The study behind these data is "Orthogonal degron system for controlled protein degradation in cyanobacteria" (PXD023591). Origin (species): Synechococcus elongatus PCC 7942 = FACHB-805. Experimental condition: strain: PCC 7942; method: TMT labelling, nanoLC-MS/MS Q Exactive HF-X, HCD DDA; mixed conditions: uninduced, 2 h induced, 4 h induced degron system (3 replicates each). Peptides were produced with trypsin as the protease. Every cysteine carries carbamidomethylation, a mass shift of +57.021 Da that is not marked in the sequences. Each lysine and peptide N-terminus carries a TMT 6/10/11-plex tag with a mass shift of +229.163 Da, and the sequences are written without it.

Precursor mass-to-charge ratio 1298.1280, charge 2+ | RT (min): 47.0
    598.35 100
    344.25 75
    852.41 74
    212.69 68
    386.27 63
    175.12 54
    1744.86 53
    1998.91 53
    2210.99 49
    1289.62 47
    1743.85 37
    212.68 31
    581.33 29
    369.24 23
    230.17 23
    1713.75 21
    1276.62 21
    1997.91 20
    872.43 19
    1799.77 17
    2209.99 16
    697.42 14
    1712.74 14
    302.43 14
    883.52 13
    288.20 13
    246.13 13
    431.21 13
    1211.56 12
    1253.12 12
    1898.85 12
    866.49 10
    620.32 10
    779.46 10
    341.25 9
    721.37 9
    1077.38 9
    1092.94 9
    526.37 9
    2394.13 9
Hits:
* RPDVVSPGGNAYGEDMTATCLR (0.90)
PTMs: only the fixed ones
Theoretical neutral mass: 2594.2420 Da
Error: -0.2 ppm
Bond coverage: 10 of 21
From protein: Allophycocyanin alpha chain (apcA, P06112)
Residues: 62-83
Protein's organism: Synechococcus sp.
Observed mass: 2594.241 Da
Order not shown by the fragments: P2-D3, P7-D15, A18-C20
Fragment matches:
598.35 → b_3+
852.41 → y_7+
386.27 → b_1+
175.12 → y_1+
1744.86 → b_15+ iso1
1289.62 → p-NH3++
1743.85 → b_15+
581.33 → b_3-NH3+
230.17 → whole tag
1713.75 → y_16+ iso1
1997.91 → y_19+
872.43 → b_15++
1799.77 → y_17+
2209.99 → y_21+
697.42 → b_4+
1712.74 → y_16+
883.52 → b_6+
288.20 → y_2+
431.21 → y_3-NH3+
1898.85 → y_18+
866.49 → b_6-NH3+
620.32 → y_5+
779.46 → b_5-NH3+
721.37 → y_6+